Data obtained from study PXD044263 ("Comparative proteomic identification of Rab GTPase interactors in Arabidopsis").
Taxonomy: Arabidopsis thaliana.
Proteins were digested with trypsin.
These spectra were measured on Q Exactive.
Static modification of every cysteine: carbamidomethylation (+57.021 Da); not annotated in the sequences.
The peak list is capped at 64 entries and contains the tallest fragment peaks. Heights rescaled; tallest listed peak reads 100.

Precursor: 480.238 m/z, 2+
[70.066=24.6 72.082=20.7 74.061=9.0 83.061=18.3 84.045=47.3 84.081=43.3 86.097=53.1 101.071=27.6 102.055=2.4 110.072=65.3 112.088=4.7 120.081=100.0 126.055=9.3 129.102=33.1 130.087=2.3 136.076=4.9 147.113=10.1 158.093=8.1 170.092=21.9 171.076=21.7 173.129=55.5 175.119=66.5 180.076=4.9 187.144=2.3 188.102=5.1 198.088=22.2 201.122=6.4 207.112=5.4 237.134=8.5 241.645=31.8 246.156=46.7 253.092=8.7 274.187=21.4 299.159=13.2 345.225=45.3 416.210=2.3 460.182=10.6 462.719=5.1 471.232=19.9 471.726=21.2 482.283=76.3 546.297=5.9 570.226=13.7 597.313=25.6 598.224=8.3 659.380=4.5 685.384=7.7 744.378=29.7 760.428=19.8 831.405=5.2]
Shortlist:
1. QSFDHVAR, 99%
Mods: none; Molecular formula: C41H62N14O13; Calculated monoisotopic mass: 958.4621 Da; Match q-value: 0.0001; Protein: Ras-related protein RABA4c (RABA4C, Q9FE79); Location: 101-108
Assigned peaks:
F immonium: 120.081
y4: 482.283
y1: 175.119
H immonium: 110.072
Q-NH3 immonium: 84.045
y2: 246.156
y3: 345.225
y4++: 241.645
y6: 744.378
a1: 101.071
y5: 597.313
b2-H2O: 198.088
precursor-NH3++: 471.726
V immonium: 72.082
precursor-H2O++: 471.232
y5++: 299.159
b4-H2O: 460.182
internal DH: 253.092
internal HV: 237.134
b5-NH3: 598.224
y1-NH3: 158.093
y7: 831.405
a2: 188.102
R-NH3 immonium: 112.088
y7++: 416.210